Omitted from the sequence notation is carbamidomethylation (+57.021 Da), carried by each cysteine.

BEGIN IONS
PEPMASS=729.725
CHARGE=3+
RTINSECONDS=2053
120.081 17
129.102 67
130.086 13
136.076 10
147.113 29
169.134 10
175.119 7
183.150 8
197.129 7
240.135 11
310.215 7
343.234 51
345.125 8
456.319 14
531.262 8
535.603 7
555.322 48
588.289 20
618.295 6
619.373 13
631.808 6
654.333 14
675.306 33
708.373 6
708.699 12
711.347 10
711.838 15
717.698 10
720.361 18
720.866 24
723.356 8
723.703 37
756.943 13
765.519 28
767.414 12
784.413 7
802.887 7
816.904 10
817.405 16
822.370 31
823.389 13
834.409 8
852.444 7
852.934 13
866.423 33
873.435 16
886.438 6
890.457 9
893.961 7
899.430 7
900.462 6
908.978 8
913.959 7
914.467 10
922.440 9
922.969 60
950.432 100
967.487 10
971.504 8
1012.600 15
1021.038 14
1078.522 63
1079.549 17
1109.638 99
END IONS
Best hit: STQRSDFQKPSCPLVLPVK
Confidence in the match: almost certain, 99%
Formula: C96H159N27O29S
Calculated monoisotopic mass: 2186.1518 Da
Share of listed intensity explained: 73%
Cleavages seen: 12 of 18
Order not shown by the fragments: S1-D6, P13-L14
Annotated peaks: b8 (950.43), y10 (1109.64), y1-H2O (129.10), b9 (1078.52), b16++ (922.97), y3 (343.23), y10++ (555.32), b6 (675.31), b15++ (866.42), b7 (822.37), y1 (147.11), y7 (765.52), b10++ (588.29), imm F (120.08), b14++ iso1 (817.41), b12++ (711.84), y9 (1012.60), b18++ (1021.04), y4 (456.32), int. PSCPLV (654.33), y11++ (619.37), y13++ (756.94), y1-NH3 (130.09), b14++ (816.90), int. PV-CO (169.13), b16-NH3++ (914.47), a8 (922.44), b17++ (971.50), int. PSC (345.13), b9-NH3++ (531.26), b16-H2O++ (913.96), int. PV (197.13), b11++ (631.81)

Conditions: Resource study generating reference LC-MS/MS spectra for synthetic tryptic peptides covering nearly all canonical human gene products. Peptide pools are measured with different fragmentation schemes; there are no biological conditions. Sample conditions: run type: standard. The data were collected using HCD fragmentation. Source: synthetic peptides.